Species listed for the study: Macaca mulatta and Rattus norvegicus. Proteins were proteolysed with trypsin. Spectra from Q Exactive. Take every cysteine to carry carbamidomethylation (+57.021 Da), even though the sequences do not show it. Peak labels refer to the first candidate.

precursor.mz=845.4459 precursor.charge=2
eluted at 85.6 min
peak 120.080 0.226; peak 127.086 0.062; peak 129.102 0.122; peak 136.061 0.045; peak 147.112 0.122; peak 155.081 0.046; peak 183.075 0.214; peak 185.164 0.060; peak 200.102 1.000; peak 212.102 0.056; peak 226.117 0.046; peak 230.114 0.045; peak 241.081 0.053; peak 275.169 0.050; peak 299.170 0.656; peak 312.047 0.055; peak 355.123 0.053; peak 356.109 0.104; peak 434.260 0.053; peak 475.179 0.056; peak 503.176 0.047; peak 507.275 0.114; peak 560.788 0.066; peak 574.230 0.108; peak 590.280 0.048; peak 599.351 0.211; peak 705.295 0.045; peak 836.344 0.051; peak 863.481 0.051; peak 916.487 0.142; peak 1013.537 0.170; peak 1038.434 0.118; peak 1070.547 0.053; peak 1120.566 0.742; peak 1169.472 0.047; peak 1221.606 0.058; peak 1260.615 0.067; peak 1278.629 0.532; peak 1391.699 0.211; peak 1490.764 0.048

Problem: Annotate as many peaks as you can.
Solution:
- y1, 147.112
- y4, 434.260
- y8, 863.481
- y10, 1120.566
- y10(2+), 560.788
- y11, 1221.606
- y12, 1278.629
- b2, 200.102
- b3, 299.170
- y1-H2O, 129.102
- y12-H2O, 1260.615
- b2-NH3, 183.075
- int. TQ-H2O, 212.102
- int. TQ, 230.114
- int. PCSTQ, 574.230

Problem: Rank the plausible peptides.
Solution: AQVIGTPCSTQISSLK, confident
Further peaks fit a co-eluting peptide: QEDFMTTMDANEEK (2+, m/z 844.84): y5 590.280, y7 836.344, y9 1038.434, y10 1169.472